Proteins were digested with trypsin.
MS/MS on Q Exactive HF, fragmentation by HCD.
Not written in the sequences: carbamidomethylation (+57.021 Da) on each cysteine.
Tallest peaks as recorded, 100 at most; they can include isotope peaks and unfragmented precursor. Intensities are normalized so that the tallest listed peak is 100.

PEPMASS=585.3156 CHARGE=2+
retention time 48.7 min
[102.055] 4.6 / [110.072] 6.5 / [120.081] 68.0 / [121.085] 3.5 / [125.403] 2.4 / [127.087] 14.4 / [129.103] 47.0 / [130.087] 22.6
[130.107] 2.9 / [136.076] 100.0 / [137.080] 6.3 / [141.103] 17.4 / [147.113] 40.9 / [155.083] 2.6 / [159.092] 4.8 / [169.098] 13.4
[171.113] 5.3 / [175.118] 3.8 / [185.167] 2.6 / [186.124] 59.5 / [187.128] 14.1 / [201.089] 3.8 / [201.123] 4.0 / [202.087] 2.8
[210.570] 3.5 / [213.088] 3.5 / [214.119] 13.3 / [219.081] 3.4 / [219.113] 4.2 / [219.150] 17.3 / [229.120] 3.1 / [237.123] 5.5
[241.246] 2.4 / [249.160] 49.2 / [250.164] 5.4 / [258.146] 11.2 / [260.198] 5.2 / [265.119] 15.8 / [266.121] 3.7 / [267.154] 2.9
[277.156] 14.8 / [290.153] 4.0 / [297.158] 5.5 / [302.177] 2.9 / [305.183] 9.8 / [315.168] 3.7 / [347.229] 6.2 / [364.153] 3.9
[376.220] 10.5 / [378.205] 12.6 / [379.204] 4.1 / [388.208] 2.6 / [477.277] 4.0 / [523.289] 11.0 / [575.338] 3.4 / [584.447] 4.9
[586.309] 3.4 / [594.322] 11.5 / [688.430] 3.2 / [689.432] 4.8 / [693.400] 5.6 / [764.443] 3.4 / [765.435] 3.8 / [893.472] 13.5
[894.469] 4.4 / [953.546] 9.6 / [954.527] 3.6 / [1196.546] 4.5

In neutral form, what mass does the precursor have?
1168.617 Da, which is the difference m/z − 1.00728 multiplied by 2.

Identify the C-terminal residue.
Lysine (K)

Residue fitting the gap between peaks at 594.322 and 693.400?
The spacing of 99.078 matches valine (V), whose residue mass is 99.068.

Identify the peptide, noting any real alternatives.
LYEAVAFASAK (confident)

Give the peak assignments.
102.055,imm E
120.081,imm F
121.085,imm F 13C
129.103,y1-H2O
130.087,y1-NH3
130.107,y1-H2O 13C
136.076,imm Y
137.080,imm Y 13C
147.113,y1
171.113,int. AV
201.089,int. EA
201.123,y2-NH3
219.113,int. AF
249.160,a2
250.164,a2 13C
277.156,b2
290.153,int. AFA
305.183,y3
364.153,int. YEA
376.220,y4
378.205,a3
379.204,a3 13C
523.289,y5
594.322,y6
693.400,y7
893.472,y9
894.469,y9 13C

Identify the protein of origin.
Uncharacterized protein (PTTT1_LOCUS2005, A0A8J9S1M4), residues 248 to 258.